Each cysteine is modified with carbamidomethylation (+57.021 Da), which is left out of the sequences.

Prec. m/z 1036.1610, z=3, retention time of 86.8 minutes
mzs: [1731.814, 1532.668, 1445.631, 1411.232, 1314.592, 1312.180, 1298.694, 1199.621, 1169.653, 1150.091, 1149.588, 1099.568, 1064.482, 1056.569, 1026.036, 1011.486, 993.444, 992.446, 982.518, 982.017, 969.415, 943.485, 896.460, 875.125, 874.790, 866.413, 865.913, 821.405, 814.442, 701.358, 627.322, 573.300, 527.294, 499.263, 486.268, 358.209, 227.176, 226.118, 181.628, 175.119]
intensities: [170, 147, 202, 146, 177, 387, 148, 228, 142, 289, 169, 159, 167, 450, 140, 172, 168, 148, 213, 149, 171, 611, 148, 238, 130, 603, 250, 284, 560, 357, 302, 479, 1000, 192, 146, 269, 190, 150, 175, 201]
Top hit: RVAGDQPTADTSDMSFEELLELQSQGGPK
Chance of being right: 0.99
Modifications: none; Intensity explained: 48%; Backbone bonds with an ion: 16 of 28; Residues whose order the peaks leave open: R1-D5, P7-A9, T11-D13, F16-E17, G26-K29
Peak labels: 226.118 (int QP); 227.176 (int LL); 358.209 (y4); 486.268 (y5); 499.263 (b5); 573.300 (y6); 627.322 (b6); 701.358 (y7); 814.442 (y8); 896.460 (b9); 943.485 (y9); 969.415 (b18²⁺); 1011.486 (b10); 1056.569 (y10); 1169.653 (y11); 1298.694 (y12); 1314.592 (b13); 1445.631 (b14); 1532.668 (b15)

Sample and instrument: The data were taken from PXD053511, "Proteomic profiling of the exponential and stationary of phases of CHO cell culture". Sample organism: Cricetulus griseus. The sample: strain: CHO-K1GS (non-antibody producing); material: cell pellet; medium: CD FortiCHO with 4 mM L-glutamine; treatment: cycloheximide before harvest; dose: 100 µg/ml for 5 min; time: 96 h (exponential phase). Digestion of the proteins employed trypsin. The peptide ions were fragmented by HCD; the mass spectrometer was Orbitrap Eclipse.